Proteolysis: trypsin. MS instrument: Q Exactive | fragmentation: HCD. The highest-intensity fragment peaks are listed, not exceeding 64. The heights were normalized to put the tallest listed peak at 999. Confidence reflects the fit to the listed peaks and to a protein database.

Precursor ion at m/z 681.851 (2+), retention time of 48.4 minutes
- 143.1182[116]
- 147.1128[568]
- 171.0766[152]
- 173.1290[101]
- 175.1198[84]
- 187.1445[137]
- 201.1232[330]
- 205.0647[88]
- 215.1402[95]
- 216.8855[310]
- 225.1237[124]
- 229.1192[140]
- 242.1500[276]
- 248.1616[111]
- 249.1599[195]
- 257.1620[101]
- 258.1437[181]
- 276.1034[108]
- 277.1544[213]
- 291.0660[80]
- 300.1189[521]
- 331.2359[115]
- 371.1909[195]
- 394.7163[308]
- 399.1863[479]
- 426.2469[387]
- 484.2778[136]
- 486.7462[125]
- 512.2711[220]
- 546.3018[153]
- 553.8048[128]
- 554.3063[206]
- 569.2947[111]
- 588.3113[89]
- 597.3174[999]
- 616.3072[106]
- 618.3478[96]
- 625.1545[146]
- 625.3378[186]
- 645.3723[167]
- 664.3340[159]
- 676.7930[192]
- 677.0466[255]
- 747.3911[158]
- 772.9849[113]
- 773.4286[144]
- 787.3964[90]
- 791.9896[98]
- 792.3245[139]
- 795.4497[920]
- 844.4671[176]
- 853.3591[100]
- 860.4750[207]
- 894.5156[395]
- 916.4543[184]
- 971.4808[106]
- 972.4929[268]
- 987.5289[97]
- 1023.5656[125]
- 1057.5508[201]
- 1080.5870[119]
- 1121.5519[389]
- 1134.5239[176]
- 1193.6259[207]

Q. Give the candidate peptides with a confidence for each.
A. LQNM[+15.9949]LEEQLTK
Match probability: 99%

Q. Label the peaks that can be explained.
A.
147.1128 → y1
248.1616 → y2
618.3478 → y5
747.3911 → y6
860.4750 → y7
1121.5519 → y9
242.1500 → b2
616.3072 → b5
1057.5508 → y9-CH4SO
225.1237 → b2-NH3

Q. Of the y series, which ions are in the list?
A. y1, y2, y5, y6, y7 and y9.

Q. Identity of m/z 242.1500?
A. Peak m/z 242.1500 -> b2: the first 2 residues (LQ), charge 1+.

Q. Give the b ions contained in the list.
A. b2 and b5.